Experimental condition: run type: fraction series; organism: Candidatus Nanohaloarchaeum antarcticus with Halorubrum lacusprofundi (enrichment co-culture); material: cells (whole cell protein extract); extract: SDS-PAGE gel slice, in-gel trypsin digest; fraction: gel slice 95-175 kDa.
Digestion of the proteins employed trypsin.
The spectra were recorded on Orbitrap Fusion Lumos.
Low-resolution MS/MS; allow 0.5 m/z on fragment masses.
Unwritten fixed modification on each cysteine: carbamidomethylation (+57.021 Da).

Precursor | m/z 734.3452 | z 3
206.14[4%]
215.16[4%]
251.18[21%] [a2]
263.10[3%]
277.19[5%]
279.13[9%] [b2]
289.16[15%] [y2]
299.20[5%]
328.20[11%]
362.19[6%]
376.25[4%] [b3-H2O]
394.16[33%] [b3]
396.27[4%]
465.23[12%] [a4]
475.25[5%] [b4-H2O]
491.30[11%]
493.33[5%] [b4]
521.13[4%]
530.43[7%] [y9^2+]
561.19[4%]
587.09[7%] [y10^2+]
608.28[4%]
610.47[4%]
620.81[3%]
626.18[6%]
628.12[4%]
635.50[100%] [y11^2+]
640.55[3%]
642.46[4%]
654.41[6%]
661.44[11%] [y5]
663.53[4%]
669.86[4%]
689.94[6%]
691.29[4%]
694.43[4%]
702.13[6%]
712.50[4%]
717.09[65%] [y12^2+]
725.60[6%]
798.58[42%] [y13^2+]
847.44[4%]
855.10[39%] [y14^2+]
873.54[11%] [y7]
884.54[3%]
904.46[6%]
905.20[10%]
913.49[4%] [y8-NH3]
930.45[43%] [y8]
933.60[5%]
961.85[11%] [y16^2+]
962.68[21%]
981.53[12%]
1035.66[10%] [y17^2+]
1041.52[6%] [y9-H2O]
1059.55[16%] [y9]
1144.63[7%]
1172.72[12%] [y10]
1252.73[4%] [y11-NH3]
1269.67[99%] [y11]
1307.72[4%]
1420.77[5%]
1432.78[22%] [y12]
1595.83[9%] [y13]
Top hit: MFDVLYYPLEGPDKEDNR (99%)
Mods: none | Chemical formula: C99H145N23O32S | Calculated monoisotopic mass: 2200.0147 Da | Matched intensity: 75% | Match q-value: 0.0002 | Neutral mass: 2200.014 Da | Residues the ladder does not order: P12-D13, K14-D16, N17-R18